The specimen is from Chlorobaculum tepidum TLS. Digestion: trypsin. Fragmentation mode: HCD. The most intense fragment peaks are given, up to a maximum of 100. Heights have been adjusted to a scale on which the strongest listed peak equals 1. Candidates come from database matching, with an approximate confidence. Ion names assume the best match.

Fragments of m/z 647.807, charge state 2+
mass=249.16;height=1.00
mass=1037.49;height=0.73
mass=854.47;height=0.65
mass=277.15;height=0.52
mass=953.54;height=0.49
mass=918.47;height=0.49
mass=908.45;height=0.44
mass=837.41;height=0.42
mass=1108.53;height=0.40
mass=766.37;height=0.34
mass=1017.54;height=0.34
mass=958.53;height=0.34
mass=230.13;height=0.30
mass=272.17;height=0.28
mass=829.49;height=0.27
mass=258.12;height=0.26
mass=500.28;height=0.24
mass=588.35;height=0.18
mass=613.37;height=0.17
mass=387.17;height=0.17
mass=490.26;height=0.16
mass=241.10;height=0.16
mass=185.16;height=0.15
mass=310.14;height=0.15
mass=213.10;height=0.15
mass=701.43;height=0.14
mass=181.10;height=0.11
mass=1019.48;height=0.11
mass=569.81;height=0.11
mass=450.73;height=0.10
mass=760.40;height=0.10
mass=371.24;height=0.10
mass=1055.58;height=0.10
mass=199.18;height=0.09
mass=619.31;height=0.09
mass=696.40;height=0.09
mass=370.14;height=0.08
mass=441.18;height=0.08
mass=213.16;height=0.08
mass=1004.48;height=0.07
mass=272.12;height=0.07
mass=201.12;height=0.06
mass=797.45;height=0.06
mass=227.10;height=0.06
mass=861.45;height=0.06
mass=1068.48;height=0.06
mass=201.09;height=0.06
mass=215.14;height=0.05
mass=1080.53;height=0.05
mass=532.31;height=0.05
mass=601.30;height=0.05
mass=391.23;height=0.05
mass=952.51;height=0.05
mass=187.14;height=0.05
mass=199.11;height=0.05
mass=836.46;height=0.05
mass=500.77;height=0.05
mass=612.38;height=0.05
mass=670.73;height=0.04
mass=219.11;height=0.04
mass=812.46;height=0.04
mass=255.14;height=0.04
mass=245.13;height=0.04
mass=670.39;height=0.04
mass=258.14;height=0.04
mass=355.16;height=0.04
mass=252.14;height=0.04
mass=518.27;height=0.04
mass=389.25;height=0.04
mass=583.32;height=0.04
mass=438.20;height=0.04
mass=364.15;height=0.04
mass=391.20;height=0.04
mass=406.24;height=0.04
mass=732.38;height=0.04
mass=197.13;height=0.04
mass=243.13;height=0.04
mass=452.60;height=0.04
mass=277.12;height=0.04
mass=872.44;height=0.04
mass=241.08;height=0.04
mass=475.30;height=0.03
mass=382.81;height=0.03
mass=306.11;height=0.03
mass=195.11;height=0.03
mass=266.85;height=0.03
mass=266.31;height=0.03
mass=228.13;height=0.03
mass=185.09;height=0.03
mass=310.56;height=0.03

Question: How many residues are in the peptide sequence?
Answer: It has 11 residues.

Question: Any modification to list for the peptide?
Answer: No modification to report.

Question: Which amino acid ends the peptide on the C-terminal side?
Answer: Arginine, i.e. R.

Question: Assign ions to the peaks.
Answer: 230.13 is a2, 258.12 is b2, 272.12 is AEA internal, 364.15 is FES internal, 387.17 is b3, 490.26 is y4, 601.30 is y5-18, 619.31 is y5, 766.37 is y6, 837.41 is y7, 908.45 is y8, 1019.48 is y9-18, 1037.49 is y9, 1108.53 is y10

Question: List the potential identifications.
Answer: WAEAAFESLDR [confident, 99%]
Likely interfering peptide: YLVGTM(ox)IEVPR/2 at m/z 647.35, with 272.17 is y2, 277.15 is b2, 371.24 is y3, 500.28 is y4, 613.37 is y5, 760.40 is y6, 861.45 is y7, 918.47 is y8, 1017.54 is y9